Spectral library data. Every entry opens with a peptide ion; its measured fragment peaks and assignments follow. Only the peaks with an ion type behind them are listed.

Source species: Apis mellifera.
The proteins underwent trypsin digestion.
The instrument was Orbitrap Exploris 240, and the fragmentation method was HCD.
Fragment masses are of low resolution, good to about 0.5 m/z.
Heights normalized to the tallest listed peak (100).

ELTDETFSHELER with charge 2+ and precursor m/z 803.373
	[157.17, 14] y1-H2O
	[175.17, 45] y1
	[215.22, 100] a2
	[225.16, 32] b2-H2O
	[243.17, 39] b2
	[304.16, 13] y2
	[326.21, 26] b3-H2O
	[417.31, 29] y3
	[418.29, 11] y3 M+1
	[441.21, 15] b4-H2O
	[459.25, 14] b4
	[546.28, 20] y4
	[683.40, 21] y5
	[770.46, 41] y6
	[917.55, 30] y7
	[1018.59, 26] y8
Probability correct: 99%

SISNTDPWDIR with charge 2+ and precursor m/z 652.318
	[157.16, 6] y1-H2O
	[159.21, 5] imm W
	[173.22, 100] a2
	[175.20, 18] y1
	[183.23, 4] b2-H2O
	[201.12, 24] b2
	[288.26, 67] y2 or b3
	[374.26, 5] a4
	[384.16, 3] b4-H2O
	[386.25, 3] y3-NH3
	[403.25, 5] y3
	[485.31, 3] b5-H2O
	[503.39, 5] b5
	[589.38, 3] y4
	[686.46, 42] y5
	[687.44, 70] a7
	[801.46, 5] y6
	[902.52, 3] y7
	[1086.59, 4] y9-NH3
	[1103.61, 3] y9
Probability correct: 99%